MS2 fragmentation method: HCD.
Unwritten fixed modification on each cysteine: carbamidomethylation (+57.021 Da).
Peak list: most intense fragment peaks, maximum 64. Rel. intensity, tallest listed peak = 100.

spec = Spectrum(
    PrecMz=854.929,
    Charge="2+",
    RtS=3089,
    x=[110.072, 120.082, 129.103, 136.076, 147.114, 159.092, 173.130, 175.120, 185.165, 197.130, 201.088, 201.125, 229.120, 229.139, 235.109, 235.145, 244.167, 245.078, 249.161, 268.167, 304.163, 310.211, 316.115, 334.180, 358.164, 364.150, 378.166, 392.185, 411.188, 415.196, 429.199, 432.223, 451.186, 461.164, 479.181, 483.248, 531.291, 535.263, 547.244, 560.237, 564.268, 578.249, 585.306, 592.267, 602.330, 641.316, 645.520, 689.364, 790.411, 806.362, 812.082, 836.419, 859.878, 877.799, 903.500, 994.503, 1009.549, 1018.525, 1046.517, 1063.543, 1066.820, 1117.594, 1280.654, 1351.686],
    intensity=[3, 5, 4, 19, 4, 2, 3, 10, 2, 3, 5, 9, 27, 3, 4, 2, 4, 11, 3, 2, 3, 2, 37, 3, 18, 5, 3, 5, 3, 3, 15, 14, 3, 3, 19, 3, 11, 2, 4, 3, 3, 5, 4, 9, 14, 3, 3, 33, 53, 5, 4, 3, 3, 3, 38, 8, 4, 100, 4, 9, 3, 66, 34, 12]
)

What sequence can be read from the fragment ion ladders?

For precursor m/z 854.929 and charge 2+: neutral mass 1707.843 Da.

y series, read from the C-terminus, starting from water plus a proton (19.018):
y1 175.120: +156.102 = R
y2 304.163: +129.043 = E
y3 432.223: +128.060 = Q
y4 531.291: +99.068 = V
y5 602.330: +71.039 = A
y6 689.364: +87.034 = S
y7 790.411: +101.047 = T
y8 903.500: +113.089 = L/I
y9 1018.525: +115.025 = D
y10 1117.594: +99.069 = V
y11 1280.654: +163.060 = Y
y12 1351.686: +71.032 = A
Step from the final y ion to the whole peptide (MH+): 357.16 = an unresolved gap

b ions in order from the N-terminus, measured from a proton (1.007):
b2 229.120: +228.113 = a gap (could be D + L/I, or E + V, or M + P, in either order)
b3 358.164: +129.044 = E
b4 429.199: +71.035 = A
b5 592.267: +163.068 = Y
b7 806.362: +214.095 = a gap (could be D + V, in either order)

So far the sequence reads <228.113>EAYVDLTSAVQER, with masses in place of the unread parts. Each L may be isoleucine.

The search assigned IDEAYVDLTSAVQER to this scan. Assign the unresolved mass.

228.113: ID, 228.111 by calculation
Its calculated mass is 1707.832 Da, and the precursor gives 1707.843.

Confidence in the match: near certain, 99%
Annotation: 175.120: y1; 304.163: y2; 432.223: y3; 531.291: y4; 602.330: y5; 689.364: y6; 790.411: y7; 903.500: y8; 1018.525: y9; 1117.594: y10; 1280.654: y11; 1351.686: y12; 229.120: b2; 358.164: b3; 429.199: b4; 592.267: b5; 806.362: b7; 415.196: y3-NH3; 585.306: y5-NH3; 411.188: b4-H2O; 201.125: a2; 564.268: a5; 201.088: internal EA; 235.109: internal AY; 245.078: internal DE; 316.115: internal DEA; 334.180: internal AYV; 364.150: internal EAY; 378.166: internal YVD; 479.181: internal DEAY; 136.076: imm. Y